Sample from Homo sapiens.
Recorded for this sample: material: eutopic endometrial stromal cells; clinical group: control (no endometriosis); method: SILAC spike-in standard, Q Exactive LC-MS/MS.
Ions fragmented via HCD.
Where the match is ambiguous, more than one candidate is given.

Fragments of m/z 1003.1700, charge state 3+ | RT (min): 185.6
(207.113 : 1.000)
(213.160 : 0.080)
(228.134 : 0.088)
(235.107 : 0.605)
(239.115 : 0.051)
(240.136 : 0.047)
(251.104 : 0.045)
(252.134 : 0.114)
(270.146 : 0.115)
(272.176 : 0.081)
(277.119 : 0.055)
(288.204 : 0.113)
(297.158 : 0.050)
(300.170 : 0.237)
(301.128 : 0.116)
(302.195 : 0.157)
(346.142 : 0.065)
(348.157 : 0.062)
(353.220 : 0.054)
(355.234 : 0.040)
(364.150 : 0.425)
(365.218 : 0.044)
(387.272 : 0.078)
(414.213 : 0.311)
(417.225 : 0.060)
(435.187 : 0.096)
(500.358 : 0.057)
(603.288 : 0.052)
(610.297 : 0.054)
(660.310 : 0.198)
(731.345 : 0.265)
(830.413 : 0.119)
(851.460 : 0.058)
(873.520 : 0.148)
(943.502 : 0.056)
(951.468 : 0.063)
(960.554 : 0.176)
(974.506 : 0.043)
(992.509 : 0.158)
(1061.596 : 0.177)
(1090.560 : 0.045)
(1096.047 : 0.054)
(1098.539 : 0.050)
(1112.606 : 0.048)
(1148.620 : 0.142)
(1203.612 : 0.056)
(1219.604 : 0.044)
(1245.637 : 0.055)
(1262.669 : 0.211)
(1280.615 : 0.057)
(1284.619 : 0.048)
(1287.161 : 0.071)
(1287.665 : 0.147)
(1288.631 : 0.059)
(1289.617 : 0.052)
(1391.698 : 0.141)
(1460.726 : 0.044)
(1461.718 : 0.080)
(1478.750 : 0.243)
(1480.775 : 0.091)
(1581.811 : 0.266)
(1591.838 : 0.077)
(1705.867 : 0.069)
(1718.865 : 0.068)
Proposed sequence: LASGSGDSTARIWNLSENSTSGSTQLVLR [90%]
Modifications: none; Molecular formula: C125H207N39O47; Precursor error: -4.1 ppm; Bonds covered: 12 of 28; Protein: F-box-like/WD repeat-containing protein TBL1XR1 (TBL1XR1, Q9BZK7); Residues: 184-212; Taxon: Homo sapiens; Order not fixed by the main ion series: L1-W13, G22-Q25, L28-R29
Fragment assignments:
mz,ion
288.20,y(2)
387.27,y(3)
414.21,internal IWN
500.36,y(4)
873.52,y(8)
960.55,y(9)
1061.60,y(10)
1098.54,b(12)-H2O
1148.62,y(11)
1245.64,y(12)-NH3
1262.67,y(12)
1284.62,b(13)-H2O
1287.67,y(24)-H2O++
1391.70,y(13)
1460.73,y(14)-H2O
1461.72,y(14)-NH3
1478.75,y(14)
1591.84,y(15)
1705.87,y(16)